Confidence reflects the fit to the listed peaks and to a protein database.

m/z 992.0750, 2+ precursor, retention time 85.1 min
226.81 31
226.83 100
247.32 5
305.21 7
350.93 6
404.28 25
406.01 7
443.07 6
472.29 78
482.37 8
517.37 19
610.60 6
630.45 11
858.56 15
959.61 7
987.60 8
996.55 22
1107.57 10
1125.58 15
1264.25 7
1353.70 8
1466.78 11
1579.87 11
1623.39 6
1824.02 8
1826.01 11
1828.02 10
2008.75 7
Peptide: (+304.21)-VLLLDEPGVGVDPISR (good, 90%)
Modified residues: a TMTpro tag on the N-terminus
Precursor mass error: -0.9 ppm
Explained intensity: 53%
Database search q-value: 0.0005
Neutral mass: 1982.135 Da
Residues whose order the peaks leave open: L4-D5, P7-D12, P13-R16
Annotation: 305.21 tag ion; 404.28 b(1); 472.29 y(4); 517.37 b(2); 630.45 b(3); 858.56 b(5); 959.61 a(6); 987.60 b(6); 996.55 y(10); 1107.57 y(11)-18; 1125.58 y(11); 1353.70 y(13); 1466.78 y(14); 1579.87 y(15)

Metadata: Digestion protease: trypsin. Analysis was carried out on Orbitrap Fusion Lumos.